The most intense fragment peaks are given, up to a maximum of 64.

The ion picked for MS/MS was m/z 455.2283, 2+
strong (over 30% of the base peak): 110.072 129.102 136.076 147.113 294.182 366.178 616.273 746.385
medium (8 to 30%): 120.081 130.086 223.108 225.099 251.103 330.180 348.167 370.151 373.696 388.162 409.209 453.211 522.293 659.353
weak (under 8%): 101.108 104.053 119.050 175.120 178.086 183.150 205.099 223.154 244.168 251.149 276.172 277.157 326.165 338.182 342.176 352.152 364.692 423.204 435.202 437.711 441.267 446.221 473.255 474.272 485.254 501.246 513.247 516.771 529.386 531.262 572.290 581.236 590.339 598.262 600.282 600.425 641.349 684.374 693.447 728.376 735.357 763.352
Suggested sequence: YSHIDFK, high
Mods: none | Bond coverage: 6 of 6 | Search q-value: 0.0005 | Protein: Small ribosomal subunit protein uS3 (rps3, Q6LXE7) | Location: 29-35 | Taxon: Methanococcus maripaludis | Observed mass: 908.442 Da | Order not fixed by the main ion series: none
Ions assigned: 147.113 y1 +K; 294.182 y2 +F; 409.209 y3 +D; 522.293 y4 +I; 659.353 y5 +H; 330.180 y5++; 746.385 y6 +S; 373.696 y6++; 251.103 b2 +YS; 388.162 b3 +H; 501.246 b4 +I; 616.273 b5 +D; 129.102 y1-H2O; 130.086 y1-NH3; 276.172 y2-H2O; 277.157 y2-NH3; 728.376 y6-H2O; 364.692 y6-H2O++; 370.151 b3-H2O; 598.262 b5-H2O; 223.108 a2; 473.255 a4; 446.221 precursor-H2O++; 223.154 internal-HI-CO; 225.099 internal-SH; 251.149 internal-HI; 338.182 internal-SHI; 366.178 internal-HID; 453.211 internal-SHID; 513.247 internal-HIDF; 101.108 immonium K; 110.072 immonium H; 120.081 immonium F; 136.076 immonium Y

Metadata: The study's record names Nitratidesulfovibrio vulgaris str. Hildenborough and Methanococcus maripaludis S2. Experimental condition: treatment: monoculture; material: whole cells; medium: CCMA medium, anaerobic, 37 °C; time: stationary phase. Protease used: trypsin. Note that the data were acquired on Orbitrap Exploris 480 with HCD fragmentation.